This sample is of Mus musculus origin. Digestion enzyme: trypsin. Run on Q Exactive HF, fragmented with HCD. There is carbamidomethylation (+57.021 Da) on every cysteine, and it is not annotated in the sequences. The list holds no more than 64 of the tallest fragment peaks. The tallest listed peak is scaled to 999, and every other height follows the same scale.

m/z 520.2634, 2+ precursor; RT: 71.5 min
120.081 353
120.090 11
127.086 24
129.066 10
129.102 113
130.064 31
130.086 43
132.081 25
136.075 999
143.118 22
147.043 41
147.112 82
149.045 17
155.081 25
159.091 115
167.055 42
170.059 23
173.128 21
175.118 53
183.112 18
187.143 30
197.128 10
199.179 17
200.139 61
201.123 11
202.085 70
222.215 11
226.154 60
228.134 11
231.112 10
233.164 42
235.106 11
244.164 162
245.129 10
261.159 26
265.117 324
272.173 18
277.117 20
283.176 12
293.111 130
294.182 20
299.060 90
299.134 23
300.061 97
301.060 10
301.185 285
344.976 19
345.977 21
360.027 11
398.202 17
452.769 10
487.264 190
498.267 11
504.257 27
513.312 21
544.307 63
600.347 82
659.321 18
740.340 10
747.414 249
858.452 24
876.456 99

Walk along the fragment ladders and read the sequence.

Precursor (2+) at m/z 520.2634: neutral mass 1038.512 Da.

Stepping through the y ions from the C-terminus, beginning from water plus a proton (19.018):
y1 147.112: +128.094 = K
y2 244.164: +97.052 = P
y3 301.185: +57.021 = G
y4 487.264: +186.079 = W
y5 600.347: +113.083 = L/I
y6 747.414: +147.067 = F
y7 876.456: +129.042 = E
Delta mass, final y ion to intact peptide (MH+): 163.06 = Y

Matched to YEFLWGPK, 1038.517 Da calc. Note that the steps do not separate L from I.

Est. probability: 0.99
Fragment ions:
| m/z | ion |
|---|---|
| 120.081 | immonium F |
| 127.086 | int GP-CO |
| 129.102 | y1-H2O |
| 130.086 | y1-NH3 |
| 136.075 | immonium Y |
| 147.112 | y1 |
| 155.081 | int GP |
| 159.091 | immonium W |
| 226.154 | y2-H2O |
| 233.164 | int FL-CO |
| 244.164 | y2 |
| 261.159 | int FL |
| 265.117 | a2 |
| 277.117 | int EF |
| 283.176 | y3-H2O |
| 293.111 | b2 |
| 301.185 | y3 |
| 487.264 | y4 |
| 504.257 | int FLWG |
| 600.347 | y5 |
| 747.414 | y6 |
| 858.452 | y7-H2O |
| 876.456 | y7 |